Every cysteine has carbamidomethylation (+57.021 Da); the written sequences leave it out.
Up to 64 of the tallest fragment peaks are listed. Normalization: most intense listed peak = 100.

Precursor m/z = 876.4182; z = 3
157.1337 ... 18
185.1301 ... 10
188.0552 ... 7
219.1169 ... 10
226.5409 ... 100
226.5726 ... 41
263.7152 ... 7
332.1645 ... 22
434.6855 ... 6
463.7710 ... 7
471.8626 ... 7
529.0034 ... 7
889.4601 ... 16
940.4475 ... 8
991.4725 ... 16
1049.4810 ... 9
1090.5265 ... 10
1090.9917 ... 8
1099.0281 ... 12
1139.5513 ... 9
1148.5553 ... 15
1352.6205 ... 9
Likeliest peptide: AIM(ox)VTDTGGLGDKSFNDGTWAGIER [highly likely, 90%]
Modifications: oxidation on M3
Monoisotopic mass: 2626.2333 Da
Share of listed intensity explained: 37%
Bonds covered: 6 of 24
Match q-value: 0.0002
Species: Fervidobacterium gondwanense
Measured neutral mass: 2626.233 Da
Order taken from the database: A1-I2, T5-T7, G8-K13, S14-D17, G18-R25
Peak annotations:
* 157.1337 = a2+
* 185.1301 = b2+
* 332.1645 = b3+
* 889.4601 = y8+
* 940.4475 = y18++
* 1090.5265 = y21-NH3++
* 1099.0281 = y21++
* 1139.5513 = y22-H2O++
* 1148.5553 = y22++
* 1352.6205 = y12+

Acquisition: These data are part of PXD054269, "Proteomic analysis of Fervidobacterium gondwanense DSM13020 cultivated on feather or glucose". Sampled organism(s): Fervidobacterium gondwanense DSM 13020. The digest was prepared with trypsin. The peptides were measured on Orbitrap Exploris 480.